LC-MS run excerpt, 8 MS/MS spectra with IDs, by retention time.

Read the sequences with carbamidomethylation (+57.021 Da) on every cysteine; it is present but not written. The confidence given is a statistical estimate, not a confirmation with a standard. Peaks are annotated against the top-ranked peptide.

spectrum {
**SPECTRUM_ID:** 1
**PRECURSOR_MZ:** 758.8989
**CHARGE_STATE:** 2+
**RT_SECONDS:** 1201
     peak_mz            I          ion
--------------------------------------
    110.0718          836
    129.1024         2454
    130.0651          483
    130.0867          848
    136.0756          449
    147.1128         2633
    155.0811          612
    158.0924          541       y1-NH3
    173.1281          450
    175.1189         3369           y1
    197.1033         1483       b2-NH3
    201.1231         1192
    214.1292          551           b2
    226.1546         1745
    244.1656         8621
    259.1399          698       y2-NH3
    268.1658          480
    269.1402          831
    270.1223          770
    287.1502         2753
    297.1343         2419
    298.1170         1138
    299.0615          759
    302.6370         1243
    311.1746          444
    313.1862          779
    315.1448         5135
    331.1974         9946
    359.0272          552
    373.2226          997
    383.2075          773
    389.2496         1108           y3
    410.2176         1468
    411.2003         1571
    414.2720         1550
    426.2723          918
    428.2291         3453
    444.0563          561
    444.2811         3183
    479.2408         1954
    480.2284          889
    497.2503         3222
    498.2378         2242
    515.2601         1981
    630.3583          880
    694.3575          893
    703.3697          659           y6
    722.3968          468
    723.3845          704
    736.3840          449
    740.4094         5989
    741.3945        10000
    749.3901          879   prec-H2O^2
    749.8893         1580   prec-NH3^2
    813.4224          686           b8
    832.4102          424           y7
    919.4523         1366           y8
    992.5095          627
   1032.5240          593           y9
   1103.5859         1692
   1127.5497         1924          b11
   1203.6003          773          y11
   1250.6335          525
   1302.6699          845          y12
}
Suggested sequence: GRVGNLSENAEITR with an M+1 precursor, 0.99

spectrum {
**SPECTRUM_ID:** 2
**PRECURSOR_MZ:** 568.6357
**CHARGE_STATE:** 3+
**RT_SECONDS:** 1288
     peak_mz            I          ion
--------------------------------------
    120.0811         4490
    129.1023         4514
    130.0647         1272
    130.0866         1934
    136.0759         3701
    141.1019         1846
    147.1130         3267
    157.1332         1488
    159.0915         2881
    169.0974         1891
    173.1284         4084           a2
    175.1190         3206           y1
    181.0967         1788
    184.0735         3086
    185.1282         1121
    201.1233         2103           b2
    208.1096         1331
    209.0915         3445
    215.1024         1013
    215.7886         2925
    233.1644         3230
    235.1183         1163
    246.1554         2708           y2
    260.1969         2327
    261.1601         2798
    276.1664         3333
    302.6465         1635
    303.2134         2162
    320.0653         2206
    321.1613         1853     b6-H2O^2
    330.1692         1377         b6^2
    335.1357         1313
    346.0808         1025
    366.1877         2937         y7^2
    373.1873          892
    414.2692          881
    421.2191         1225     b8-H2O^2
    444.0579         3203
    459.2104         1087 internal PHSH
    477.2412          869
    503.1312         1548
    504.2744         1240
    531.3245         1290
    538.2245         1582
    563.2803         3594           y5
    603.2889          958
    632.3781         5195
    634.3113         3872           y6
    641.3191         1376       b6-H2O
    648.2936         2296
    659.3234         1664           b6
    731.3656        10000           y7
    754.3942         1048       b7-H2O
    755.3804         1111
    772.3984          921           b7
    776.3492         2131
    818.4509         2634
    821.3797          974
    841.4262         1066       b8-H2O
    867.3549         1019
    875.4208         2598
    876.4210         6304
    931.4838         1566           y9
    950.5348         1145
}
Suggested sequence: LSPHSHISLPASTEAR with an M+1 precursor, 0.99

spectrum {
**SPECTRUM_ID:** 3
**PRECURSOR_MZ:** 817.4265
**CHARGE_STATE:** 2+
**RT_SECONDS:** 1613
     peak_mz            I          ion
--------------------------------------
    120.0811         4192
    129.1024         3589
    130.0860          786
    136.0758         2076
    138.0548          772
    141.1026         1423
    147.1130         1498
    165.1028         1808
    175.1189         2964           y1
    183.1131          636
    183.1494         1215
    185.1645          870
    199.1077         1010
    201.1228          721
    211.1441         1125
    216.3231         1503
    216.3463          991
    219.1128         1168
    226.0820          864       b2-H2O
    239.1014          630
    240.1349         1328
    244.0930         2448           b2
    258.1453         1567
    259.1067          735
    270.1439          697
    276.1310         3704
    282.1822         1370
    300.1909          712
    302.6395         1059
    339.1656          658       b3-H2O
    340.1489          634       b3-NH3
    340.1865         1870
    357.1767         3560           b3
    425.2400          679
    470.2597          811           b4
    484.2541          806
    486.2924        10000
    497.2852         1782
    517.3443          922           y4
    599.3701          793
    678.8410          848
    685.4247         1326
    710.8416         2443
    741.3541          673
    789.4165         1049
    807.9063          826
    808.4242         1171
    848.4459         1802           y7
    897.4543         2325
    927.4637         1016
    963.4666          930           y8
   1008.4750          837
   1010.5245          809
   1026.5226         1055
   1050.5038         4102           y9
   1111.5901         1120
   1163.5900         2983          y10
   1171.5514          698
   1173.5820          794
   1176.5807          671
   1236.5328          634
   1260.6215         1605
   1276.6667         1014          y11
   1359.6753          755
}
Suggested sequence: QDLLLSDSEDKTIR with an M+1 precursor, 0.99

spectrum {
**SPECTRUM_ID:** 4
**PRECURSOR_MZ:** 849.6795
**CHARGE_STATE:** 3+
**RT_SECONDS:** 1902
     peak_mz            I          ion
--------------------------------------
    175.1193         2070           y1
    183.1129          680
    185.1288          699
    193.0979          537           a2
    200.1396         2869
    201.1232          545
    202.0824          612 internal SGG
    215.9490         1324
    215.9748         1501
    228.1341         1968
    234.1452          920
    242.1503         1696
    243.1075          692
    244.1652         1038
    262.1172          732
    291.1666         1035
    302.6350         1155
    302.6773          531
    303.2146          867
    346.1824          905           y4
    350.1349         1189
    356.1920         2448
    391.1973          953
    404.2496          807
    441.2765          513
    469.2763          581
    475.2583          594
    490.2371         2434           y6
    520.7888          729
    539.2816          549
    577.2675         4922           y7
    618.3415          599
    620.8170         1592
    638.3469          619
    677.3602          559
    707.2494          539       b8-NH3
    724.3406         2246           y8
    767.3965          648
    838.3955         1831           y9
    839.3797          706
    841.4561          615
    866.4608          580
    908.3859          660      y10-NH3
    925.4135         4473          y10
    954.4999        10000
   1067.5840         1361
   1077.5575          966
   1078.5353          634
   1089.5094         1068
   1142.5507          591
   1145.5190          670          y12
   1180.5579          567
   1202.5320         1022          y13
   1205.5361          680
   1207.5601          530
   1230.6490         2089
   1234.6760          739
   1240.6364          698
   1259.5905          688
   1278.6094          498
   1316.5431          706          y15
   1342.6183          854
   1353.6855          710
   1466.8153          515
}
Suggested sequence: YGNSGGGMMNFNGGGGYSNFSGSGGGR with an M+1 precursor, 0.85

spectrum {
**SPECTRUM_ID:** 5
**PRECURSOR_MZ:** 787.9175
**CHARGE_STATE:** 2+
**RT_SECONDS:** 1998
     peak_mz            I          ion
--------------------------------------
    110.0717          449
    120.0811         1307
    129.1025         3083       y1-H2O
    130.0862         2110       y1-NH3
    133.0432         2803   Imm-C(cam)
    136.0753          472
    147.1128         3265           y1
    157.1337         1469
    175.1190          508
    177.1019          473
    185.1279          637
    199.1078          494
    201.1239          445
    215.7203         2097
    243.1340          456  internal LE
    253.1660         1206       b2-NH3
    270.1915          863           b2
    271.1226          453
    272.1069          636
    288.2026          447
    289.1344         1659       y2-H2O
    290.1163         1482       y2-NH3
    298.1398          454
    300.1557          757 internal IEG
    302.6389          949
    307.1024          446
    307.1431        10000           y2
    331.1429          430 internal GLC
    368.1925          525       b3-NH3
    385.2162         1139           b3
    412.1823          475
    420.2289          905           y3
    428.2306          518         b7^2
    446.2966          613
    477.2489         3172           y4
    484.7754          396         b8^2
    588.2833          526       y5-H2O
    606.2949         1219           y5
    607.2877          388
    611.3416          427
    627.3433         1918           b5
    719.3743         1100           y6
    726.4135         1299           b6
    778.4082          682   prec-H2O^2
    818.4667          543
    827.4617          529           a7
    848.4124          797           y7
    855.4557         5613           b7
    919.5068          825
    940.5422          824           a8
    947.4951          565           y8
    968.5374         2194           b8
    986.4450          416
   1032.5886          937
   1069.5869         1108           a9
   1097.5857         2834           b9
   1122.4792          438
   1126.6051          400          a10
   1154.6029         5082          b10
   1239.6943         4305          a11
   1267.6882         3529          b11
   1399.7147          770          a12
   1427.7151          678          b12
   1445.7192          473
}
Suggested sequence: IRDLEVEIEGLCK with an M+1 precursor, 0.99

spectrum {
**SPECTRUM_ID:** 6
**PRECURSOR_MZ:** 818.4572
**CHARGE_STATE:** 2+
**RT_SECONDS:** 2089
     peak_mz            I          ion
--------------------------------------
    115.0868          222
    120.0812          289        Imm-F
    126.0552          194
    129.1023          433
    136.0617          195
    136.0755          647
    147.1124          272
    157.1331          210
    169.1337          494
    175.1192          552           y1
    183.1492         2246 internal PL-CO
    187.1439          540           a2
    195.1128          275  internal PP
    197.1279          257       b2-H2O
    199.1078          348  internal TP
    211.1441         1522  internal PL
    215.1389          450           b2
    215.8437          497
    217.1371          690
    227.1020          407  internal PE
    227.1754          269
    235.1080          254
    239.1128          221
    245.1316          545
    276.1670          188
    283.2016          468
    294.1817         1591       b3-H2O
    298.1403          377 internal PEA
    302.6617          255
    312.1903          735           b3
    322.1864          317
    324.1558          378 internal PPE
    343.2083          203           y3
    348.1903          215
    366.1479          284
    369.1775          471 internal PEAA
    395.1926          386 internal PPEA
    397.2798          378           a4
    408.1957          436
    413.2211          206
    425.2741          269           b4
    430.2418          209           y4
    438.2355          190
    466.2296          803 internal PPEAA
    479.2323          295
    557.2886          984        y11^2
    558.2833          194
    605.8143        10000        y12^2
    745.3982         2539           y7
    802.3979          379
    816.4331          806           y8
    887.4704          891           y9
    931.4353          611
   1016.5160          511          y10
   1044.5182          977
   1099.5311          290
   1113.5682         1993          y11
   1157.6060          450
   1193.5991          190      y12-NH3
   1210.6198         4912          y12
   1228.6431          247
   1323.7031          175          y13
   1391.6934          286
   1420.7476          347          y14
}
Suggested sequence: LTPLPPEAAPFASPAR with an M+1 precursor, 0.90

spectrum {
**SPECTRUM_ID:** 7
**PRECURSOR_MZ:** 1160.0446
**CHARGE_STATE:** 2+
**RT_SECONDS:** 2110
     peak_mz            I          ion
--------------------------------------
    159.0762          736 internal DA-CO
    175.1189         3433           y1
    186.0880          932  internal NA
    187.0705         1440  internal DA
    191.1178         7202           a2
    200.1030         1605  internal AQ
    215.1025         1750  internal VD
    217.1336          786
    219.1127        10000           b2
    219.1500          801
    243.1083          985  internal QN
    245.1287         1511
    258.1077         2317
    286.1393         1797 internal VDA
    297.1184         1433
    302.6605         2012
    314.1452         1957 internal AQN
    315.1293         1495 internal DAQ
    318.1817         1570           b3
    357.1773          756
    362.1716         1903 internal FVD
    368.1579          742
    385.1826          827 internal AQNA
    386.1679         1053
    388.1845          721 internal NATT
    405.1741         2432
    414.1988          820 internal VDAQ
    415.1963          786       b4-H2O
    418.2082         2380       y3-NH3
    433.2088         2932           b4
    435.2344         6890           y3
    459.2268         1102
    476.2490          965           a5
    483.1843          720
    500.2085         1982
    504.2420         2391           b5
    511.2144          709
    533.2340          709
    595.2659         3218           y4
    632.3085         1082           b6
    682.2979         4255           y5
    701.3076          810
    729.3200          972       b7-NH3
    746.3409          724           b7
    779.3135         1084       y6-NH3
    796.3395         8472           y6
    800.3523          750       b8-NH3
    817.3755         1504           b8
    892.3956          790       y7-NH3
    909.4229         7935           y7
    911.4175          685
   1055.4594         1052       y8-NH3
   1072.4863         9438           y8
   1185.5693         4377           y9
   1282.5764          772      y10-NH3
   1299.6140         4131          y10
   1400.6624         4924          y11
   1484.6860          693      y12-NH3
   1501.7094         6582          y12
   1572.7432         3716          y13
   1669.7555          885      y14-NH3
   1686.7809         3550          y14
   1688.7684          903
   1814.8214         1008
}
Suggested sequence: AFVDAQNATTNLYLNSCPYR with an M+1 precursor, 0.99

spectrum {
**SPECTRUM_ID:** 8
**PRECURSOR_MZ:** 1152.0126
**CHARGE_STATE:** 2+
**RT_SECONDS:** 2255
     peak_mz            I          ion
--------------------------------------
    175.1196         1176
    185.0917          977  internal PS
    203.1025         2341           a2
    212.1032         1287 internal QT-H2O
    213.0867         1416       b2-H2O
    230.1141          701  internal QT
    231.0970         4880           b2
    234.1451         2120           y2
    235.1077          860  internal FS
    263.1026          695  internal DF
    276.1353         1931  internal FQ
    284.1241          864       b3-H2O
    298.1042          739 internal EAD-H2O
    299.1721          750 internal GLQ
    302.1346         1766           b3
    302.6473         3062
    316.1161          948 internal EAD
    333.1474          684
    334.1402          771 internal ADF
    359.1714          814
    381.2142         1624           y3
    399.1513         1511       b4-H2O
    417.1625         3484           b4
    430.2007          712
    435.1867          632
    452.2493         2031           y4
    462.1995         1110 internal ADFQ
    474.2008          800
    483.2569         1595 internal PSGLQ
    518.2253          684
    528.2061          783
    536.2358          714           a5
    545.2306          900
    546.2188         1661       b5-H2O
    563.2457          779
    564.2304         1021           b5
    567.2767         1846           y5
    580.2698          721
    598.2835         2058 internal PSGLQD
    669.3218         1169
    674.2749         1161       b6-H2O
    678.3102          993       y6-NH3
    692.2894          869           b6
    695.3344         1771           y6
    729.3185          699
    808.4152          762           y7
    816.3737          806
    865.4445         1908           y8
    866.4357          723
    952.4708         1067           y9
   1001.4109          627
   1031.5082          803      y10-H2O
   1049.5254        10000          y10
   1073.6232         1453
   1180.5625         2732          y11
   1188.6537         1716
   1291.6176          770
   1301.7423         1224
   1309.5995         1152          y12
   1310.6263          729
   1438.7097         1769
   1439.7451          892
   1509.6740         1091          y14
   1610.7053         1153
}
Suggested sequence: TEADFQTAEEMPSGLQDAFSK with an M+1 precursor, 0.99

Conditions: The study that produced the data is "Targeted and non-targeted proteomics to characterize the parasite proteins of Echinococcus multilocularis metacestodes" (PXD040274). Sample from Echinococcus multilocularis. The study characterises the proteome of in vitro grown Echinococcus multilocularis metacestodes, comparing vesicle tissue, vesicle fluid and conditioned culture medium, plus vesicle fluid from infected mice, and uses targeted proteomics to follow uptake of HA-tagged antigen B subunits. Experimental condition: material: metacestode vesicle tissue; method: nanoLC C18, Q Exactive, data-dependent label-free. enzyme=trypsin. Fragment ions were generated by HCD.